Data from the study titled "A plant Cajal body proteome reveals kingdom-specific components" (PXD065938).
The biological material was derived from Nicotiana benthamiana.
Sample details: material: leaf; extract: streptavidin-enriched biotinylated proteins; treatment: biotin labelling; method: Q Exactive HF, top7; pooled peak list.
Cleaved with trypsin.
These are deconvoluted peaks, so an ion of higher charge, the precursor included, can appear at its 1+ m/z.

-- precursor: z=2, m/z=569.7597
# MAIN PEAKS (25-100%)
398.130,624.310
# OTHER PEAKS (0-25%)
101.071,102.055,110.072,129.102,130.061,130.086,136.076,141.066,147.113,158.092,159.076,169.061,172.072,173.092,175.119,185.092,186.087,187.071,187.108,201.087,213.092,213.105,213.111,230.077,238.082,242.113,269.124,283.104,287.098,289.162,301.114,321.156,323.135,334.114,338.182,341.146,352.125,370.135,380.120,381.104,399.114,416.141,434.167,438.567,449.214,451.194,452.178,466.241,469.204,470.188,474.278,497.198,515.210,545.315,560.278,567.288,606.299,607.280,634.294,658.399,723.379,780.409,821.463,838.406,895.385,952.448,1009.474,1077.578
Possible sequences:
1. Q(deam)GNDVGTQYR	99%
Modified residues: deamidation on Q1
Error: -0.2 ppm
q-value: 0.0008
Precursor neutral mass: 1137.505 Da
Stretches of unproven order: none
Marked peaks: immonium Q at 101.071, a1+ at 102.055, immonium Y at 136.076, y1-NH3+ at 158.092, a2+ at 159.076, b2-H2O+ at 169.061, int(GN) at 172.072, y1+ at 175.119, b2+ at 187.071, int(ND) at 230.077, b3-H2O+ at 283.104, int(GND) at 287.098, b3+ at 301.114, y2-NH3+ at 321.156, y2+ at 338.182, b4-H2O+ at 398.130, b4-NH3+ at 399.114, b4+ at 416.141, y3-NH3+ at 449.214, y3+ at 466.241, b5-H2O+ at 497.198, b5+ at 515.210, y4+ at 567.288, y5-H2O+ at 606.299, y5-NH3+ at 607.280, y5+ at 624.310, y6+ at 723.379, y7+ at 838.406, y8+ at 952.448, y9+ at 1009.474